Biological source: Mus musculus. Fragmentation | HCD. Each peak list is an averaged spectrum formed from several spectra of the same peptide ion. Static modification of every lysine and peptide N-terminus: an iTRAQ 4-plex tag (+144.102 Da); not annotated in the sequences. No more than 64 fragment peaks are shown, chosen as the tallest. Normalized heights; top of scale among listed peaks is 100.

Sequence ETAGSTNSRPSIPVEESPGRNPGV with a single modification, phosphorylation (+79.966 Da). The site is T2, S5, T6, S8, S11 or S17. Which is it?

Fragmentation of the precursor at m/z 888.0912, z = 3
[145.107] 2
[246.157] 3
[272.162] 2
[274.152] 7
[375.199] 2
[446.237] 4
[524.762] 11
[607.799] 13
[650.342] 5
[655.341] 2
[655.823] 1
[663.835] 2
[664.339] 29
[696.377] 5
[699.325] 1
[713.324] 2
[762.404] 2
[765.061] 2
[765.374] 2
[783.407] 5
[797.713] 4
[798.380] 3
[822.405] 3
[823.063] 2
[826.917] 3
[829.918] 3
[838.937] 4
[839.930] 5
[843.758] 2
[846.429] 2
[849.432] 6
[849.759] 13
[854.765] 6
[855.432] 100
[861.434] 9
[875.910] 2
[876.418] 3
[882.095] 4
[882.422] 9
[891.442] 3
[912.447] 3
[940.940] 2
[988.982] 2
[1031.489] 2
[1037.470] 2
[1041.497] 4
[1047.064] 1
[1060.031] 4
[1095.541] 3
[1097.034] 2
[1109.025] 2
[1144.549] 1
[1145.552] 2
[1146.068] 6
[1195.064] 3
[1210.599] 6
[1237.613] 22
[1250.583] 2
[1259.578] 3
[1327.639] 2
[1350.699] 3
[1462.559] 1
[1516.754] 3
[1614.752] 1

Fits S11, not S8: b9++ at 524.762, b10 at 1145.552 and y15 at 1614.752. The modification must be on S11, not on T6, to fit b9++ at 524.762, b10 at 1145.552 and y15 at 1614.752. Evidence: b9++ at 524.762, b10 at 1145.552 and y15 at 1614.752. Fits S11. Does not fit S5. The site turns out to be S11: ETAGSTNSRPS[+79.9663]IPVEESPGRNPGV.

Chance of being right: 0.95
Assignments: 145.107 cleaved tag | 246.157 a1 | 272.162 y3 | 274.152 b1 | 375.199 b2 | 446.237 b3 | 524.762 b9++ | 607.799 b11-H3PO4++ | 664.339 b12-H3PO4++ | 696.377 y7 | 713.324 b12++ | 762.404 b14-H3PO4++ | 783.407 y8 | 826.917 b15-H3PO4++ | 855.432 p-H3PO4+++ | 875.910 b15++ | 876.418 b15++ isotope | 882.095 p-H2O+++ | 882.422 p-NH3+++ | 891.442 b16-H3PO4++ | 912.447 y9 | 1031.489 b9-NH3 | 1041.497 y10 | 1060.031 y21-H3PO4++ | 1095.541 y22-H3PO4++ | 1109.025 y21++ | 1144.549 y22++ | 1145.552 b10 | 1146.068 y23-H3PO4++ | 1195.064 y23++ | 1237.613 y12 | 1350.699 y13 | 1516.754 y15-H3PO4 | 1614.752 y15